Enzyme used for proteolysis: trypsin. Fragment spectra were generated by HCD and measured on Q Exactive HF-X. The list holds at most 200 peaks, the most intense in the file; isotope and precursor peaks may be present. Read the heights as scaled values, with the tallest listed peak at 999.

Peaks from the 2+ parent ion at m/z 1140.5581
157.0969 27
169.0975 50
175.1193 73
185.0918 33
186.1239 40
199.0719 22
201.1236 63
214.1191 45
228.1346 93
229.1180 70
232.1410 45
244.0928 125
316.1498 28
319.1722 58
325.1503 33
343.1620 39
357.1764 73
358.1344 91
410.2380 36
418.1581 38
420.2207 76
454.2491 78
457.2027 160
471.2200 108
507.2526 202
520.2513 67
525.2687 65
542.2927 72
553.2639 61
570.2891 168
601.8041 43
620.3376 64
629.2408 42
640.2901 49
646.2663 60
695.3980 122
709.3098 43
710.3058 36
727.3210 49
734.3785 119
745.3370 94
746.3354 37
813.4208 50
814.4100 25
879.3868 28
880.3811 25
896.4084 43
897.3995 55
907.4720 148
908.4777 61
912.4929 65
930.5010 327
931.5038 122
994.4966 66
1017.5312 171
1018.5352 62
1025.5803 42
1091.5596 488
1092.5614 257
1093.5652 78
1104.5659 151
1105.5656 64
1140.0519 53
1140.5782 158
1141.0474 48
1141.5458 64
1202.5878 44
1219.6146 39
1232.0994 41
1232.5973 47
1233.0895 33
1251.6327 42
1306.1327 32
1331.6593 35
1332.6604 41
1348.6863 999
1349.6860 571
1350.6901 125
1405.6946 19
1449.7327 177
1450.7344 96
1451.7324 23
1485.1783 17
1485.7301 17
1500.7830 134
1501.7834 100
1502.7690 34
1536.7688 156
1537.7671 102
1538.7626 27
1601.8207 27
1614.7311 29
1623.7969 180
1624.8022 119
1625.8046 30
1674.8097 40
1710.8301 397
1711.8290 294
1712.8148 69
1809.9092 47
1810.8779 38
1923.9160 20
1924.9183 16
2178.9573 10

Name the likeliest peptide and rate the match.
INENVSSSTPFSSPVNLSTSGR
Posterior probability: 0.99

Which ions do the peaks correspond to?
157.0969 int(SP-CO) | 175.1193 y1 | 185.0918 int(SP) | 186.1239 int(NV-CO) | 201.1236 int(LS) | 214.1191 int(NV) | 228.1346 b2 | 232.1410 y2 | 244.0928 int(NE) | 319.1722 y3 | 325.1503 int(ENV-H2O) | 343.1620 int(ENV) | 357.1764 b3 | 358.1344 int(NEN) | 420.2207 y4 | 457.2027 int(NENV) | 471.2200 b4 | 507.2526 y5 | 542.2927 a5 | 553.2639 b5-NH3 | 570.2891 b5 | 620.3376 y6 | 640.2901 b6-NH3 | 727.3210 b7-NH3 | 734.3785 y7 | 912.4929 y9-H2O | 930.5010 y9 | 931.5038 y9 13C | 1017.5312 y10 | 1018.5352 y10 13C | 1104.5659 y11 | 1105.5656 y11 13C | 1251.6327 y12 | 1331.6593 y13-NH3 | 1332.6604 y13-NH3 13C | 1348.6863 y13 | 1349.6860 y13 13C | 1350.6901 y13 13C2 | 1449.7327 y14 | 1450.7344 y14 13C | 1451.7324 y14 13C2 | 1536.7688 y15 | 1537.7671 y15 13C | 1538.7626 y15 13C2 | 1623.7969 y16 | 1624.8022 y16 13C | 1625.8046 y16 13C2 | 1710.8301 y17 | 1711.8290 y17 13C | 1809.9092 y18

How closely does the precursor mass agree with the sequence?
The calculated value is m/z 1140.5588, and the resulting error is -0.6 ppm.

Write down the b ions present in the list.
b2, b3, b4 and b5.

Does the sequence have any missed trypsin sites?
Missed sites: 0.